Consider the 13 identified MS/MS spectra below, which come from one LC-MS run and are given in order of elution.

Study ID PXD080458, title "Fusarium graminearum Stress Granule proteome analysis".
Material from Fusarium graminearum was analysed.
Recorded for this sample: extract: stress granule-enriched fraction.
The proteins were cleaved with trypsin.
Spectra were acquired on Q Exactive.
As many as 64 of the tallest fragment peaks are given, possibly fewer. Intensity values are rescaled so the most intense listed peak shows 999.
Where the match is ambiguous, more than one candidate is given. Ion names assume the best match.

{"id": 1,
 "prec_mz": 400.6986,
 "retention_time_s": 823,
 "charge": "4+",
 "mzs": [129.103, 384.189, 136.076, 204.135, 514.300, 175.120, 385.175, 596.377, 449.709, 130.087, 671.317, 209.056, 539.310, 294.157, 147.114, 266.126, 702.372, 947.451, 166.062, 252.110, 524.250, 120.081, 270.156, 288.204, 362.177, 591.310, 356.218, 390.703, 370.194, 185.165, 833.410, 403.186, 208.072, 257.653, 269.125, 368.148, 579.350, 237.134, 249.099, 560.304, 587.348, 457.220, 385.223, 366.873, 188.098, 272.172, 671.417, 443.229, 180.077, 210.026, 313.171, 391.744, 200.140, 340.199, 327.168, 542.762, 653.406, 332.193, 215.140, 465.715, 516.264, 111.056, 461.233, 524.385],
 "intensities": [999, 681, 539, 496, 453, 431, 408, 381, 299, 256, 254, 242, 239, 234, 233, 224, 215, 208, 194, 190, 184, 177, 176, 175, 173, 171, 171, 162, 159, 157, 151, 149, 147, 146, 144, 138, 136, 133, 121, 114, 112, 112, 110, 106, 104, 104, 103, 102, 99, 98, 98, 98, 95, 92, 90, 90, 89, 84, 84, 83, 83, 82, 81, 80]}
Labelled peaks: 136.076 (immonium Y); 175.120 (y1); 249.099 (b2-17); 266.126 (b2); 270.156 (y4^2); 288.204 (y2); 327.168 (b5^2); 362.177 (y8^3); 384.189 (b6^2); 385.175 (b3-18); 385.223 (y3-17); 403.186 (b3); 449.709 (b7^2); 465.715 (y7-17^2); 516.264 (b4); 539.310 (y4); 542.762 (y8^2); 702.372 (y5); 833.410 (y6); 947.451 (y7)
Top hit: HQHIHNMYHNIR
Conf.: 0.99
From protein: Methylenetetrahydrofolate dehydrogenase [NAD(+)] (FUG_LOCUS431792, A0A4E9EFZ1); Taxon: Gibberella zeae

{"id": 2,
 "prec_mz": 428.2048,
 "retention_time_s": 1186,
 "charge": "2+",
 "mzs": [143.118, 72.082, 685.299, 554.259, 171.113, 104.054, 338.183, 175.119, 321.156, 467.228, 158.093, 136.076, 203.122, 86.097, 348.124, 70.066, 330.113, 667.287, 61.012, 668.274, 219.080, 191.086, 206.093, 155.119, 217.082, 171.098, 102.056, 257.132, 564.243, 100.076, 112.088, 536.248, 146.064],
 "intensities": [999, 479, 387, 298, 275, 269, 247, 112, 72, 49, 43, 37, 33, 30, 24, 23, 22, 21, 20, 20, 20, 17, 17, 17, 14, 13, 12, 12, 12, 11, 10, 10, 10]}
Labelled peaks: 72.082 (immonium V); 102.056 (immonium E); 104.054 (immonium M); 112.088 (immonium R-17); 136.076 (immonium Y); 143.118 (a2); 158.093 (y1-17); 171.113 (b2); 175.119 (y1); 191.086 (internal-MS-28); 217.082 (internal-SE); 219.080 (internal-MS); 321.156 (y2-17); 330.113 (internal-MSE-18); 338.183 (y2); 348.124 (internal-MSE); 467.228 (y3); 536.248 (y4-18); 554.259 (y4); 667.287 (y5-18); 668.274 (y5-17); 685.299 (y5)
Top hit: AVMSEYR
Conf.: 0.99
From protein: Ribosome-interacting GTPase 1 (FUG_LOCUS122124, A0A4E9D638); Taxon: Gibberella zeae

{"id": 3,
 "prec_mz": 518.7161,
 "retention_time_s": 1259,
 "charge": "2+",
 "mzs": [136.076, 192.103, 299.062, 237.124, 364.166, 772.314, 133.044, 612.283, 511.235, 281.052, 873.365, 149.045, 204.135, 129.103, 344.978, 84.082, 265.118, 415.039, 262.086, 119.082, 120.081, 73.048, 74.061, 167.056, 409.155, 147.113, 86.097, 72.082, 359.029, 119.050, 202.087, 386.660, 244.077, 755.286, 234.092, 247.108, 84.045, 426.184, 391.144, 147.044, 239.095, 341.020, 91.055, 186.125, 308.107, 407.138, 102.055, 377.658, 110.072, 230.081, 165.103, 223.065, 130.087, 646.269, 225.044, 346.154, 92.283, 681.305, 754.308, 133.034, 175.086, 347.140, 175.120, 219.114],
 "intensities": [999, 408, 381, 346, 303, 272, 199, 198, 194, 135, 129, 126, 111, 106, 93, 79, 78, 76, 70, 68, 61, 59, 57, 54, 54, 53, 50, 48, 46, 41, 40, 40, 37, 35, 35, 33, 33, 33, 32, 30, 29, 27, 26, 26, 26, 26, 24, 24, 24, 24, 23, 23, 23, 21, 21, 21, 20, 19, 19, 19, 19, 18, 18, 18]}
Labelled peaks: 74.061 (immonium T); 84.082 (immonium K-17); 120.081 (immonium F); 129.103 (y1-18); 130.087 (y1-17); 133.044 (immonium C(cam)); 136.076 (immonium Y); 147.113 (y1); 186.125 (y2-18); 204.135 (y2); 234.092 (internal-TC(+57.02)-28); 237.124 (a2); 244.077 (internal-TC(+57.02)-18); 247.108 (b2-18); 262.086 (internal-TC(+57.02)); 265.118 (b2); 308.107 (internal-FC(+57.02)); 346.154 (y3-18); 347.140 (y3-17); 364.166 (y3); 377.658 (y6-18^2); 386.660 (y6^2); 391.144 (internal-C(+57.02)TF-18); 407.138 (b3-18); 409.155 (internal-C(+57.02)TF); 511.235 (y4); 612.283 (y5); 754.308 (y6-18); 755.286 (y6-17); 772.314 (y6); 873.365 (y7)
Top hit: YTC(+57.02)TFC(+57.02)GK
Conf.: 0.99
From protein: 60S ribosomal protein L43 (FUG_LOCUS103975, A0A2H3FMT7); Taxon: Gibberella zeae

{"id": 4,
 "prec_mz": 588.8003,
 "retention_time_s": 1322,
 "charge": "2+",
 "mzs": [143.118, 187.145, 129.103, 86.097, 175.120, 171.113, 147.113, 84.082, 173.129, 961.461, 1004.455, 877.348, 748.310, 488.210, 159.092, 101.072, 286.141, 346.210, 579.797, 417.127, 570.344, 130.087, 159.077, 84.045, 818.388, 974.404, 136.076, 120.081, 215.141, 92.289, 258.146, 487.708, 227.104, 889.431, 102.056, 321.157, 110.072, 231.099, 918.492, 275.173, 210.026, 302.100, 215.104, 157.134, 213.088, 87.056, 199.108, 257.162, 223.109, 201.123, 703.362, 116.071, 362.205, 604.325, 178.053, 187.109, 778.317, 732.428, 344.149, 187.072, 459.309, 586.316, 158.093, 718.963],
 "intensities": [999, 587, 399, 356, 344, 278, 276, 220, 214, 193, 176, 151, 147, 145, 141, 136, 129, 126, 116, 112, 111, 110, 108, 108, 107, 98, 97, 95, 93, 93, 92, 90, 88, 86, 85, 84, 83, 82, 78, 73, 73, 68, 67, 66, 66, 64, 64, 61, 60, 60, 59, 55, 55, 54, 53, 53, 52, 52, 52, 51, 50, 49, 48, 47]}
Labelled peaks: 84.045 (immonium E-18); 84.082 (immonium K-17); 86.097 (immonium L/I); 101.072 (immonium Q); 102.056 (a1); 129.103 (y1-18); 130.087 (y1-17); 147.113 (y1); 159.092 (immonium W); 231.099 (a2); 257.162 (y2-18); 258.146 (y2-17); 275.173 (y2); 362.205 (y3); 579.797 (prec-18^2); 586.316 (y5-18); 732.428 (y6)
Top hit: EEWKEISQK
Conf.: 0.99
From protein: Large ribosomal subunit protein uL18 C-terminal eukaryotes domain-containing protein (FUG_LOCUS178998, A0A2H3GVD0); Taxon: Gibberella zeae

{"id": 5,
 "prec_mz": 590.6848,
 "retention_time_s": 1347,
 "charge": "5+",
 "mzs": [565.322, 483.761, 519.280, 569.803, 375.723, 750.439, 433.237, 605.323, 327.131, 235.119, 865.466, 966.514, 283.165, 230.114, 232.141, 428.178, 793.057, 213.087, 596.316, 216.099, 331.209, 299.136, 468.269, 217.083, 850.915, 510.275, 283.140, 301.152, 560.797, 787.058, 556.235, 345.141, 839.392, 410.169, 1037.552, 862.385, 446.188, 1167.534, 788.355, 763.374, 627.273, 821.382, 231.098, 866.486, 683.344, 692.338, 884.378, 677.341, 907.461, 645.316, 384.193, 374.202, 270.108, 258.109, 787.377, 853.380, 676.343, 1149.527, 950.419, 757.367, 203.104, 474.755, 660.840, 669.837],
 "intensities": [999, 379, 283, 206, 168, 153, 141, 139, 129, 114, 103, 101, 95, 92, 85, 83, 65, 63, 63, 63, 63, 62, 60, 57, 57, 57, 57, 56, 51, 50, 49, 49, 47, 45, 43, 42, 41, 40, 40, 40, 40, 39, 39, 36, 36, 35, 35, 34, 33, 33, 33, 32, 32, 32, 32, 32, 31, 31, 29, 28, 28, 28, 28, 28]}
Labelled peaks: 203.104 (internal-TE-28); 213.087 (internal-TE-18); 216.099 (b3); 217.083 (internal-SE); 230.114 (internal-TQ); 231.098 (internal-TE); 232.141 (y2); 235.119 (internal-PH); 258.109 (internal-QE); 283.140 (internal-TQA-18); 283.165 (y5^2); 301.152 (internal-TQA); 327.131 (b4-18); 331.209 (y3); 345.141 (b4); 375.723 (y7^2); 428.178 (b5-18); 433.237 (y8^2); 446.188 (b5); 468.269 (y4); 474.755 (y9-18^2); 483.761 (y9^2); 510.275 (y10-18^2); 519.280 (y10^2); 556.235 (b6-18); 560.797 (y11-18^2); 565.322 (y5); 569.803 (y11^2); 596.316 (y12-18^2); 605.323 (y12^2); 627.273 (b7-18); 660.840 (y13-18^2); 669.837 (y13^2); 683.344 (y20^3); 750.439 (y7); 850.915 (y17^2); 865.466 (y8); 884.378 (b9-18); 907.461 (y18^2); 966.514 (y9); 1037.552 (y10)
Top hit: GGTETQAQEPHISTSSEATATDGKPHVGR
Conf.: 0.99
From protein: Dynein light chain (FUG_LOCUS179067, A0A2H3H326); Taxon: Gibberella zeae

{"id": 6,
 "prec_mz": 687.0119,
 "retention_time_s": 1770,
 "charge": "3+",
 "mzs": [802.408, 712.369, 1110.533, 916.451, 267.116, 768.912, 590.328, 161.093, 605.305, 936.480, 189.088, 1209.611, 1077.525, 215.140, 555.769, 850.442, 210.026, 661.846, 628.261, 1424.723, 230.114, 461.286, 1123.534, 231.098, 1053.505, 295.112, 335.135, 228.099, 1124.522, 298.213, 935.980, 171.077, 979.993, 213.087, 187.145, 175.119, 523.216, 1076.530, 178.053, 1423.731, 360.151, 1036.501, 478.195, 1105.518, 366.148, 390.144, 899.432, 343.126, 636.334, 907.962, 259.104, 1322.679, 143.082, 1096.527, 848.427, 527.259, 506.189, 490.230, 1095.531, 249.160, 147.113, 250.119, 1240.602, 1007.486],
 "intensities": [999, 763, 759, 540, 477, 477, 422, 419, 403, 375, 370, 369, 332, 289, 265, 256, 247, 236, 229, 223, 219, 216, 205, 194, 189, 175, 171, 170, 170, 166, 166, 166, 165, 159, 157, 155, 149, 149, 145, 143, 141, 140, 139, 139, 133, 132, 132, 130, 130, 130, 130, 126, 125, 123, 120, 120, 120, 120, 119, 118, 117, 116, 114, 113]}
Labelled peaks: 161.093 (a2); 171.077 (b2-18); 175.119 (y1); 187.145 (internal-IT-28); 189.088 (b2); 213.087 (internal-PD); 215.140 (internal-IT); 228.099 (b3-18); 259.104 (internal-SGN); 335.135 (internal-GNY); 343.126 (b4-17); 360.151 (b4); 461.286 (y4); 506.189 (b5-17); 523.216 (b5); 527.259 (y9^2); 555.769 (y10^2); 590.328 (y5); 605.305 (y11^2); 661.846 (y12^2); 712.369 (y13^2); 768.912 (y14^2); 802.408 (y7); 899.432 (y8-17); 916.451 (y8); 935.980 (y17^2); 1053.505 (y9); 1110.533 (y10); 1209.611 (y11); 1240.602 (b12-17); 1322.679 (y12); 1423.731 (y13); 1424.723 (y13 isotope)
Top hit: TSGNYITIVGHNPDEGKTR
Conf.: 0.99
From protein: Uncharacterized protein (FUG_LOCUS245058, A0A679NLN3); Taxon: Gibberella zeae

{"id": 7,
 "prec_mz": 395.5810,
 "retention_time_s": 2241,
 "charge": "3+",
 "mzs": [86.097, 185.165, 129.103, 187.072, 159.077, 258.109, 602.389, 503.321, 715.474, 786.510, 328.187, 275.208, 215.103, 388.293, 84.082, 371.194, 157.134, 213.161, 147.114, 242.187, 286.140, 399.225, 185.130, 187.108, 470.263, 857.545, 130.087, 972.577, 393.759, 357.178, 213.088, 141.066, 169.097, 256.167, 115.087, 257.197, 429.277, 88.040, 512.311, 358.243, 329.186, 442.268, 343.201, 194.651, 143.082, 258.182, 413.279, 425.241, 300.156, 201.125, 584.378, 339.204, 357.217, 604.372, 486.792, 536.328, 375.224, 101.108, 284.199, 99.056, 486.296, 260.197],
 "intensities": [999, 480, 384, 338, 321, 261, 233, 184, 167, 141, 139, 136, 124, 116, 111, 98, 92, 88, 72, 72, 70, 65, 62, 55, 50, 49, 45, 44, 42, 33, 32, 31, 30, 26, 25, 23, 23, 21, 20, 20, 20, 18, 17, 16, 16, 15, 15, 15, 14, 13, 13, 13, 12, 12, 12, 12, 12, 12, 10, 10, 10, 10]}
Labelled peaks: 84.082 (immonium K-17); 86.097 (immonium L/I); 88.040 (immonium D); 101.108 (immonium K); 115.087 (internal-AA-28); 129.103 (y1-18); 130.087 (y1-17); 143.082 (internal-AA); 147.114 (y1); 157.134 (internal-AL-28); 159.077 (internal-DA-28); 185.130 (internal-AL); 185.165 (a2); 187.072 (internal-DA); 187.108 (internal-VD-28); 194.651 (y3^2); 213.161 (b2); 215.103 (internal-VD); 242.187 (internal-LK); 256.167 (internal-AAL); 257.197 (y2-18); 258.109 (internal-DAA); 258.182 (y2-17); 275.208 (y2); 284.199 (internal-ALV); 286.140 (internal-VDA); 328.187 (b3); 357.178 (internal-VDAA); 357.217 (internal-DLK); 358.243 (y6^2); 371.194 (internal-DAAL); 388.293 (y3); 393.759 (y7^2); 399.225 (b4); 429.277 (y8^2); 442.268 (a5); 470.263 (b5); 486.296 (y4-17); 486.792 (y9^2); 503.321 (y4); 536.328 (y10^2); 584.378 (y5-18); 602.389 (y5); 715.474 (y6); 786.510 (y7); 857.545 (y8); 972.577 (y9)
Top hit: LVDAALVDLKK
Conf.: 0.99
From protein: Malate dehydrogenase (FUG_LOCUS477691, A0A2H3HBP4); Taxon: Gibberella zeae

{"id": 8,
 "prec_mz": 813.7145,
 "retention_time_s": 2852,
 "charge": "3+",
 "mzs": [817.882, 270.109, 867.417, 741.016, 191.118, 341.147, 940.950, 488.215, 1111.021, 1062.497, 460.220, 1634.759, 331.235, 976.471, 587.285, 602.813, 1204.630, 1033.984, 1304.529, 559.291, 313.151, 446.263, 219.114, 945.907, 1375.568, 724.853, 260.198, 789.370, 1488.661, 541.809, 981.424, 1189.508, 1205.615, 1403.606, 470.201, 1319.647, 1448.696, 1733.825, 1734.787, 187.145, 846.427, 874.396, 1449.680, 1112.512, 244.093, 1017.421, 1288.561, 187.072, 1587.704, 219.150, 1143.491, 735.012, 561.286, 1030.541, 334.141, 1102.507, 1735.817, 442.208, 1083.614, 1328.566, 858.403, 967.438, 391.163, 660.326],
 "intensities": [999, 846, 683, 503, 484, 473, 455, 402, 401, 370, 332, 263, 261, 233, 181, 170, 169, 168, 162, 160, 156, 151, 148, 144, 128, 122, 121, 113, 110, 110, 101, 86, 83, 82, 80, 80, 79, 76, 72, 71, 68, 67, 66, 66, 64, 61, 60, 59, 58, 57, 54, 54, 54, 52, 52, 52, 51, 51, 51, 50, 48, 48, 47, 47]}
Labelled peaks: 187.072 (internal-DA); 191.118 (a2); 219.114 (b2); 244.093 (internal-GDA); 260.198 (y2); 270.109 (internal-PGD); 331.235 (y3); 334.141 (internal-DAF); 341.147 (internal-PGDA); 391.163 (internal-GDAF); 446.263 (y4); 460.220 (a5); 470.201 (b5-18); 488.215 (b5); 561.286 (y5); 587.285 (internal-PGDAFV); 602.813 (y11^2); 660.326 (y12^2); 724.853 (y13^2); 741.016 (y21^3); 789.370 (y14^2); 817.882 (y15^2); 846.427 (y7); 858.403 (y16-18^2); 867.417 (y16^2); 940.950 (y17^2); 976.471 (y18^2); 1033.984 (y19^2); 1062.497 (y20^2); 1102.507 (y21-17^2); 1111.021 (y21^2); 1204.630 (y11); 1319.647 (y12); 1448.696 (y13); 1634.759 (y15); 1733.825 (y16)
Top hit: AFPGDAFVGEEDSSALREDDALK
Conf.: 0.99
From protein: 3'(2'),5'-bisphosphate nucleotidase (FUG_LOCUS425975, A0A2H3HLV9); Taxon: Gibberella zeae

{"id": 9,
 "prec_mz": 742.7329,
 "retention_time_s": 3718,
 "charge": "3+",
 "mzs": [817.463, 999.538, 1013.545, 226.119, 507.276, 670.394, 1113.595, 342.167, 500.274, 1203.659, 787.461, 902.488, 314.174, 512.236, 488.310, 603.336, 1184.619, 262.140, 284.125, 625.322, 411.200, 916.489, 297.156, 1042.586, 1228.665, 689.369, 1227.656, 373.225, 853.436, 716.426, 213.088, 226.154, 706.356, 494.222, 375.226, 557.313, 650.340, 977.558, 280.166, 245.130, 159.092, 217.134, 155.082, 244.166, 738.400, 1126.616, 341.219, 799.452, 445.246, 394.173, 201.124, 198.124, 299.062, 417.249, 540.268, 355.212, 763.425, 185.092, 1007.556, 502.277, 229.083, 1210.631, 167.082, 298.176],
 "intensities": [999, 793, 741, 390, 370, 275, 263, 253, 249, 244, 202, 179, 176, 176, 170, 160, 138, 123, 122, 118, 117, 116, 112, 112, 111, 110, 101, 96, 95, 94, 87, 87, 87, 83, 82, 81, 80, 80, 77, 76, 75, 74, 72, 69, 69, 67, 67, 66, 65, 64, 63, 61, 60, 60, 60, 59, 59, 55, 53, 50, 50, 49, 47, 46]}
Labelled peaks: 167.082 (internal-PS-18); 185.092 (internal-PS); 198.124 (internal-PQ-28); 201.124 (internal-SL); 213.088 (internal-PD); 217.134 (internal-PF-28); 226.119 (internal-PQ); 226.154 (b2); 245.130 (internal-PF); 262.140 (y2); 280.166 (internal-PSL-18); 284.125 (internal-PDA); 297.156 (internal-PQA); 298.176 (internal-PSL); 355.212 (b3-18); 373.225 (b3); 375.226 (y3); 411.200 (internal-PQAN); 445.246 (internal-FPSL); 488.310 (y4); 500.274 (y9^2); 512.236 (internal-PDALD); 557.313 (b5); 603.336 (y5); 625.322 (internal-PDALDL); 670.394 (b6); 689.369 (internal-PFPSLF); 716.426 (y6); 787.461 (y7); 799.452 (b7-18); 817.463 (b7); 902.488 (y8); 999.538 (y9); 1042.586 (b9); 1113.595 (prec^2); 1184.619 (y11); 1210.631 (b11-17); 1227.656 (b11); 1228.665 (b11 isotope)
Top hit: KPFPSLFPQANPDALDLLDK
Conf.: 0.99

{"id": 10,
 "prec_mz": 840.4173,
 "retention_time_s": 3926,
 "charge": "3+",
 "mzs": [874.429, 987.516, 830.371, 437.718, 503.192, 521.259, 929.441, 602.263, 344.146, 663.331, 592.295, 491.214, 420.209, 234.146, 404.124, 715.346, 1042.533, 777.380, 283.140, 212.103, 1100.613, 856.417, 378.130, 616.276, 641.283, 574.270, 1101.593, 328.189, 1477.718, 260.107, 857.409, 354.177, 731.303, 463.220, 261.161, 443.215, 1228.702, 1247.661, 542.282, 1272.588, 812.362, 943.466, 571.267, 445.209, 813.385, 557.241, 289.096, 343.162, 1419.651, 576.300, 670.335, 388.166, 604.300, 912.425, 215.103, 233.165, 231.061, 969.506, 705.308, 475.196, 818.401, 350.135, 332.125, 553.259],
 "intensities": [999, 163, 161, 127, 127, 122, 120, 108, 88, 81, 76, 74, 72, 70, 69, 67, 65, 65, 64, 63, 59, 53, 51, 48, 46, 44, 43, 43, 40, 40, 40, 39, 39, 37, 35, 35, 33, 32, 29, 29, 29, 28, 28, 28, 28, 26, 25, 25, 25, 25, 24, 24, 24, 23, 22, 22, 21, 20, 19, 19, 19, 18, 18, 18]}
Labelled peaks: 212.103 (internal-PN); 215.103 (internal-DV); 231.061 (internal-DD); 233.165 (internal-FL-28); 234.146 (y2); 260.107 (b2); 261.161 (internal-FL); 283.140 (internal-PNA); 289.096 (internal-C(+57.02)Q); 328.189 (internal-DVL); 343.162 (internal-QDV); 344.146 (internal-LDD); 354.177 (internal-PNAA); 378.130 (internal-DDF); 388.166 (b3); 404.124 (internal-C(+57.02)QD); 420.209 (y4); 437.718 (y9^2); 443.215 (internal-DVLD); 475.196 (a4); 491.214 (internal-LDDF); 503.192 (b4); 521.259 (y5); 542.282 (y11-17^2); 574.270 (a5); 592.295 (y6); 602.263 (b5); 663.331 (y7); 715.346 (b6); 777.380 (y8); 812.362 (b7-18); 830.371 (b7); 856.417 (y9-18); 857.409 (y9-17); 874.429 (y9); 912.425 (b8-17); 929.441 (b8); 969.506 (y10-18); 987.516 (y10); 1042.533 (b9); 1247.661 (y12); 1272.588 (b11); 1419.651 (b12); 1477.718 (y14)
Top hit: VC(+57.02)QDVLDVLDDFLIPNAATGESK
Conf.: 0.99
From protein: 14-3-3 domain-containing protein (FUG_LOCUS257635, A0A4E9ECY4); Taxon: Gibberella zeae

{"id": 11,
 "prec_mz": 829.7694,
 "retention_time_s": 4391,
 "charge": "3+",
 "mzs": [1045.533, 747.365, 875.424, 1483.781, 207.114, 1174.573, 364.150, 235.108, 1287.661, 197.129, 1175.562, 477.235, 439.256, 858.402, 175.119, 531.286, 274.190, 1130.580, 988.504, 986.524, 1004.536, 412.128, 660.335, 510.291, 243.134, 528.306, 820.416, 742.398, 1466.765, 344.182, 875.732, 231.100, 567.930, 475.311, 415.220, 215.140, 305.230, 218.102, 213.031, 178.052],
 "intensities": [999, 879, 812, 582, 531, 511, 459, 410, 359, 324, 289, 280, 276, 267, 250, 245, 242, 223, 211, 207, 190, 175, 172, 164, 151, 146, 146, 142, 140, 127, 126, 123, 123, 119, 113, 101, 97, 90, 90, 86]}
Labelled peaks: 175.119 (y1); 197.129 (internal-PV); 207.114 (a2); 215.140 (internal-LT); 231.100 (internal-TE); 235.108 (b2); 243.134 (internal-EI); 274.190 (y2); 344.182 (internal-LTE); 364.150 (b3); 415.220 (internal-TELA); 439.256 (internal-PVIE); 477.235 (b4); 531.286 (y4); 660.335 (y5); 742.398 (y13^2); 747.365 (y6); 820.416 (b7); 858.402 (y7-17); 875.424 (y7); 986.524 (b9-18); 988.504 (y8); 1004.536 (b9); 1045.533 (y9); 1174.573 (y10); 1287.661 (y11); 1466.765 (y13-17); 1483.781 (y13)
Top hit: AYEILTELAPVIEGLQSEQEVR
Conf.: 0.99
From protein: BAR domain-containing protein (FUG_LOCUS511941, A0A679NUG2); Taxon: Gibberella zeae

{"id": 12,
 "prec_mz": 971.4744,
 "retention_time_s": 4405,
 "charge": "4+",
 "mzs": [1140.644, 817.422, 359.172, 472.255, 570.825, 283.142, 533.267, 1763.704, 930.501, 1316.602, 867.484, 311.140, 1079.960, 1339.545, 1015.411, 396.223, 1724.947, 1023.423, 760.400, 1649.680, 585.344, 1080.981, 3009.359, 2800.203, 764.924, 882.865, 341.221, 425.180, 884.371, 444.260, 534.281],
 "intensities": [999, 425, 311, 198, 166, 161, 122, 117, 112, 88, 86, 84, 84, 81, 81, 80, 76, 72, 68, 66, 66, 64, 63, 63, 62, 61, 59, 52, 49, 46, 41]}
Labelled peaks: 283.142 (a2); 311.140 (b2); 341.221 (internal-NLL); 359.172 (internal-FNP); 396.223 (internal-PQGI); 425.180 (b3); 472.255 (internal-IPFN); 533.267 (y5); 570.825 (y11^2); 585.344 (internal-PFNLL); 760.400 (y7); 817.422 (y8); 930.501 (y9); 1023.423 (b19^2); 1079.960 (b20^2); 1140.644 (y11); 1724.947 (y16); 1763.704 (b16)
Top hit: YFNPC(+57.02)GAHPTGIM(+15.99)GEDPQGIPFNLLPLLGQVATGER
Conf.: 0.90
From protein: UDP-glucose 4-epimerase (FUG_LOCUS18752, A0A4E9EA64); Taxon: Gibberella zeae

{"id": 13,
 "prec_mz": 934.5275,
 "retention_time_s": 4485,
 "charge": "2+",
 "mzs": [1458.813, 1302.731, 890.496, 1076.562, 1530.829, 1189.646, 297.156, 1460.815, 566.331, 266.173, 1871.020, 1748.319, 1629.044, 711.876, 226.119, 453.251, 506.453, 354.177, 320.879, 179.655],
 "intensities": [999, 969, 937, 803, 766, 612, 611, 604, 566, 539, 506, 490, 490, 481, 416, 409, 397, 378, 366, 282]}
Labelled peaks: 226.119 (internal-PGA); 297.156 (internal-PGAA); 354.177 (internal-PGAAG); 566.331 (b7); 890.496 (y8); 1076.562 (y10); 1189.646 (y11); 1302.731 (y12); 1458.813 (y14)
Top hit: LPGAAGVLIADLTTVAETR
Conf.: 0.90
From protein: Short-chain dehydrogenase chry4 (chry4, I1S3L0); Taxon: Gibberella zeae